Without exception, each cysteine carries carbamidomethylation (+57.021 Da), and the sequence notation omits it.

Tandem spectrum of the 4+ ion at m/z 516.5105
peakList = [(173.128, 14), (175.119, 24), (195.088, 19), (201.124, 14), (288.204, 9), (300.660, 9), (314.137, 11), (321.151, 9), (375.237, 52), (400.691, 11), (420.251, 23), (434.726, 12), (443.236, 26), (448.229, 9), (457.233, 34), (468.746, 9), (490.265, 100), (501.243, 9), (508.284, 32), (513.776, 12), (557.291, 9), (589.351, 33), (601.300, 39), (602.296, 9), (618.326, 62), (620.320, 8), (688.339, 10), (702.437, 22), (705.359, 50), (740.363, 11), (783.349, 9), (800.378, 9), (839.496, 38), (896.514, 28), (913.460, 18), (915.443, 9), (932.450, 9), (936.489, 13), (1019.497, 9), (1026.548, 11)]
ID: FKHGENSLLSSGTSQDSLR (prob. 99%)
Formula: C86H139N27O32
Calculated monoisotopic mass: 2062.0079 Da
Error: +2.4 ppm
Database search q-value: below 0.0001
Protein match: ATP-dependent 6-phosphofructokinase subunit alpha (PFK1, P16861)
Taxon: Saccharomyces cerevisiae
Neutral mass: 2062.013 Da
Peak annotations:
* 175.119 = y1 +R
* 288.204 = y2 +L
* 375.237 = y3 +S
* 490.265 = y4 +D
* 618.326 = y5 +Q
* 705.359 = y6 +S
* 800.378 = b7
* 400.691 = b7++
* 913.460 = b8 +L
* 457.233 = b8++
* 1026.548 = b9 +L
* 513.776 = b9++
* 557.291 = b10++ +S
* 601.300 = y5-NH3
* 300.660 = y5-H2O++
* 932.450 = y9-H2O
* 783.349 = b7-NH3
* 448.229 = b8-H2O++
* 620.320 = b12-H2O++
* 173.128 = internal SL-CO
* 195.088 = internal HG
* 201.124 = internal SL

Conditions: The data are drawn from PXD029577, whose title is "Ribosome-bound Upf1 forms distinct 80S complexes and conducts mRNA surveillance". The sample material stems from Saccharomyces cerevisiae. Conditions of this sample: method: Orbitrap Fusion Lumos, C-terminal FLAG tag dataset. Peptides were generated by digestion with trypsin.